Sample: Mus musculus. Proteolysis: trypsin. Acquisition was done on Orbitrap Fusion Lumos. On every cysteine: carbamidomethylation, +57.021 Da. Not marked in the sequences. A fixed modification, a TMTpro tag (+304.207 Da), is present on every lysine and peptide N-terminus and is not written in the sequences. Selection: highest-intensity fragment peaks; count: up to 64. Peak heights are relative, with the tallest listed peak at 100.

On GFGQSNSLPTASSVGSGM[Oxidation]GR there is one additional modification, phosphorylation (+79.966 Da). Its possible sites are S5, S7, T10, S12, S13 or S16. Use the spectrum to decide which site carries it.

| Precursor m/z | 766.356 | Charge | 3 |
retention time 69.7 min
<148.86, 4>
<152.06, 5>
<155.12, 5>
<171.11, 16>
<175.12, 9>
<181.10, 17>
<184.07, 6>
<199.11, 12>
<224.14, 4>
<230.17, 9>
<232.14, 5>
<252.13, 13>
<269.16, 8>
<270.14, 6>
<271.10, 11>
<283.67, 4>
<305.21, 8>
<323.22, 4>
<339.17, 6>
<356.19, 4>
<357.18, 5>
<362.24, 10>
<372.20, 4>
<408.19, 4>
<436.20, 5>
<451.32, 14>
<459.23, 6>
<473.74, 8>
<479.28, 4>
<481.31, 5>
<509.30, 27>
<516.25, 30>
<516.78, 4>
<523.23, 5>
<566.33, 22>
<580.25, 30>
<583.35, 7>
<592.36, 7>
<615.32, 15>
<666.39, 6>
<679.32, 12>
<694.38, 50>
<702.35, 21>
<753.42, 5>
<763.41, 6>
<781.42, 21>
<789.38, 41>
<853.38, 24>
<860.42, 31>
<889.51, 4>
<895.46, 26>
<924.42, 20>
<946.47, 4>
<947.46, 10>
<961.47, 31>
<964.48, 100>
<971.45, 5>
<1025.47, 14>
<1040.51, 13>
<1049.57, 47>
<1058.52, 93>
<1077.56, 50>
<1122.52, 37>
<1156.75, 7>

Ion(s) b5+ at 781.42 and b6+ at 895.46: match for S7, no match for S5. The fragment evidence, y11+ at 1025.47 and y12+ at 1122.52, agrees with S7 but not with T10. ion(s): y9+ at 853.38, y10+ at 924.42 and y12+ at 1122.52 | fits: S7 | does not fit: S12. So it is S7: GFGQSNS[Phospho]LPTASSVGSGM[Oxidation]GR.

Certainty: confident, 99%
Marked peaks:
ion	m/z
y1+	175.12
y2+	232.14
y4+	436.20
y5+	523.23
y6+	580.25
y7+	679.32
y9+	853.38
y10+	924.42
y11+	1025.47
y12+	1122.52
b1+	362.24
b2+	509.30
b3+	566.33
b4+	694.38
b5+	781.42
b6+	895.46
y4-CH4SO+	372.20
y5-CH4SO+	459.23
y6-CH4SO+	516.25
y7-CH4SO+	615.32
y8-CH4SO+	702.35
y9-CH4SO+	789.38
y10-CH4SO+	860.42
y11-CH4SO+	961.47
y12-CH4SO+	1058.52
b5-H2O+	763.41
b7-H3PO4+	964.48
b8-H3PO4+	1077.56
a2+	481.31
a4+	666.39
a5+	753.42
int. PT-CO	171.11
int. PT-H2O	181.10
int. PT	199.11
int. PTA-H2O	252.13
int. PTA	270.14
int. PTAS	357.18
whole tag	305.21